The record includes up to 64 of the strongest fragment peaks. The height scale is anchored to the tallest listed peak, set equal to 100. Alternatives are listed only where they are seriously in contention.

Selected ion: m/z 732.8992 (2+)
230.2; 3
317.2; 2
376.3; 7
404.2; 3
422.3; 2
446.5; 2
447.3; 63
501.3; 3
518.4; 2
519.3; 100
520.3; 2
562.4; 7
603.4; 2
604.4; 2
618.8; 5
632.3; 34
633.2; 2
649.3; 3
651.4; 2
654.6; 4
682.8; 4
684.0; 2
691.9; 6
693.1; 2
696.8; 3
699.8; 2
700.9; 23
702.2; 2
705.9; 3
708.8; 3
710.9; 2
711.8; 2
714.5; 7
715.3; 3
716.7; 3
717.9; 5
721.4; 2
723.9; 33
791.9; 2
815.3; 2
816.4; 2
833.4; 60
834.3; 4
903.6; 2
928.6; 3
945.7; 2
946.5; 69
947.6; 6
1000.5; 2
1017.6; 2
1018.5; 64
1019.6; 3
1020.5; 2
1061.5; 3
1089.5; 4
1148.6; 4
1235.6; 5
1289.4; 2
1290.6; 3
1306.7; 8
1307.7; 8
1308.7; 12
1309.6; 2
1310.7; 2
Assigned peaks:
ion	m/z
y2 +AK[TMT6plex]	447.3
y3 +D	562.4
y4 +S	649.3
y6 +PS	833.4
y7 +I	946.5
y9 +SD	1148.6
b2 +[TMT6plex]-SS	404.2
b3 +D	519.3
b4 +I	632.3
b8	1018.5
b9 +A	1089.5
y7-H2O	928.6
b3-H2O	501.3
b8-H2O	1000.5
a4	604.4
p-H2O 2+	723.9
b3 13C	520.3
b4 13C	633.2
y6 13C	834.3
y7 13C	947.6
b8 13C	1019.6
Proposed peptide: [TMT6plex]-SSDIPSSDAK[TMT6plex]
Posterior probability: 0.99
Mods: a TMT 6/10/11-plex tag on the N-terminus and a TMT 6/10/11-plex tag on K10; Formula: C56[13C]8H107N13[15N]2O23; Mass error: -2.4 ppm; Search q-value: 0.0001; Protein: Ankycorbin (Rai14, Q5U312); Location: 401-410; Observed mass: 1463.784 Da

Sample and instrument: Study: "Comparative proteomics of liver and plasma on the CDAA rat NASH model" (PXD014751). The biological material was derived from Rattus norvegicus. Experimental condition: strain: Han Wistar (RjHan:WI); time: 12 weeks on diet; diet: CDAA and CSAA animals mixed in one TMT plex. The protein sample was treated with trypsin for digestion. Spectra from Orbitrap Fusion Lumos, fragmentation method CID. The fragment scans are low resolution (about ±0.5 m/z).